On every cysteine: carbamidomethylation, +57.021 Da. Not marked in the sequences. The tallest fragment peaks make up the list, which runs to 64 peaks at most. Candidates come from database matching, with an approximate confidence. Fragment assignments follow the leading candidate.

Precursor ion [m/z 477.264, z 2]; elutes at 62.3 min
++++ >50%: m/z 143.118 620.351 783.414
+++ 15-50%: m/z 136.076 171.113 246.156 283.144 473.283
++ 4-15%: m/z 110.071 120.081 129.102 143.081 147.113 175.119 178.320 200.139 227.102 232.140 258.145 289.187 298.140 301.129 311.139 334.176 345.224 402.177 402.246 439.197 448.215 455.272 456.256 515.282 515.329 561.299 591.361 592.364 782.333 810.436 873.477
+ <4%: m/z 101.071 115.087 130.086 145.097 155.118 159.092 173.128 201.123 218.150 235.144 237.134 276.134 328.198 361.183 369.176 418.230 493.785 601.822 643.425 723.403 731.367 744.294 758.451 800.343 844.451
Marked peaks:
y1	175.119
y2	232.140
y3	345.224
y4	473.283
y5	620.351
y6	783.414
b2	171.113
b3	334.176
y3-17	328.198
y4-18	455.272
y4-17	456.256
a2	143.118
internal FQ	276.134
internal YF-28	283.144
internal YF	311.139
internal YFQ	439.197
Imm-Q	101.071
Imm-F	120.081
Imm-Y	136.076
Sequence: AVYFQLGR
Certainty: 99%
Formula: C45H68N12O11
Calculated monoisotopic mass: 952.5131 Da
Matched intensity: 65%
Likely interfering peptide: TYHYFSLPEAAK [z=3] - y1 147.113, y2 218.150, y3 289.187, b3 402.177, y4 418.230, y5 515.282

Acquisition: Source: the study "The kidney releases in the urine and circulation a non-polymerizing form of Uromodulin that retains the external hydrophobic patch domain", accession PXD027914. Recorded for this sample: organism: Homo sapiens; method: Orbitrap Fusion Lumos, trypsin digest, EThcD. The protease here was trypsin. Fragmentation: HCD.